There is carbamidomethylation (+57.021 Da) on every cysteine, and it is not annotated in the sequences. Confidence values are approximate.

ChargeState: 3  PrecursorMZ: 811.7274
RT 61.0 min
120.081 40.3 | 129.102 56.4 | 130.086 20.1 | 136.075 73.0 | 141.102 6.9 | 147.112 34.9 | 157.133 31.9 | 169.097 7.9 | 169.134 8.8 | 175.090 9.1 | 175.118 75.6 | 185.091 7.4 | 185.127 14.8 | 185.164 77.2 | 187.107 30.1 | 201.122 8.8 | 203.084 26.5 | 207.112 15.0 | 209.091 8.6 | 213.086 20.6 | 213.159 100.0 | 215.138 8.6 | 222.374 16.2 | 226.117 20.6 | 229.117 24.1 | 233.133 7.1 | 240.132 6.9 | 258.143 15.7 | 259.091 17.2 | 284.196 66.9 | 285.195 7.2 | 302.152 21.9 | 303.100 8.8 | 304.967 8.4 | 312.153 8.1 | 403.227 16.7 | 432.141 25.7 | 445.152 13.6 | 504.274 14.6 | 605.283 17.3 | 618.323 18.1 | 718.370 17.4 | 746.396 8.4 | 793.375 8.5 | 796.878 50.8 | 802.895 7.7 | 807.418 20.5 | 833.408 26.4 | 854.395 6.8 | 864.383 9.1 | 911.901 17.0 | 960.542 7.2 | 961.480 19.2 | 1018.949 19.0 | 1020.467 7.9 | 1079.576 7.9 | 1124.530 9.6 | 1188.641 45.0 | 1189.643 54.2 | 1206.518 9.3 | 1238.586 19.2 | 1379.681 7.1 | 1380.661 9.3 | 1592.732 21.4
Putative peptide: VIAIN[+0.9840]VDDPDAANYKDISDVER
ID confidence: high
Lower-ranked matches: none close
PTMs: deamidation on N5; Molecular formula: C104H165N27O40; Calculated mass: 2432.1707 Da; Backbone bonds with an ion: 15 of 21; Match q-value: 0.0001; Measured neutral mass: 2432.160 Da; Order not shown by the fragments: V1-I2, N5-V6, P9-D10, N13-Y14, S18-D19, V20-E21
Annotated peaks: 213.16 b_2, 185.16 a_2, 175.12 y_1, 136.08 imm(Y), 284.20 b_3, 796.88 y_14++, 157.13 int. IA-CO, 833.41 y_7, 229.12 int. IN[+0.9840], 1592.73 y_14, 213.09 int. DP, 961.48 y_8, 1238.59 y_10, 1018.95 y_18++, 718.37 y_6, 605.28 y_5, 911.90 y_16++, 403.23 y_3, 185.13 int. IA, 445.15 int. N[+0.9840]VDD, 1124.53 b_11, 1380.66 y_12, 201.12 int. IS, 185.09 int. DP-CO, 854.40 y_15++

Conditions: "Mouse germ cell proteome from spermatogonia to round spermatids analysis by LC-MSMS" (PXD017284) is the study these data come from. The sample analysed here came from Mus musculus. Peptides were generated by digestion with trypsin. The mass spectrometer used was Q Exactive HF, with HCD as the fragmentation method.